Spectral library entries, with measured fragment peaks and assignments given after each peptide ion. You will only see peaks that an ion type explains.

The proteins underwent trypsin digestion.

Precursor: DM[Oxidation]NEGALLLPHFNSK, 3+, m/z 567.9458
102.06  16 imm(E); 110.07  43 imm(H); 120.08  28 imm(F); 129.10  36 y1-H2O; 130.09  12 y1-NH3
147.11  16 y1; 199.07  23 b2-CH4SO; 234.14  14 y2; 242.15  34 GAL internal; 263.07  31 b2
301.11  18 NEG internal; 313.11  11 b3-CH4SO; 316.66  16 y5(2+); 348.19  18 y3; 365.19  32 y6(2+)
372.15  14 NEGA internal; 382.19  13 PHF internal; 495.26  42 y4; 632.31  34 y5; 729.37  100 y6
842.45  18 y7; 955.53  11 y8
Confidence: secure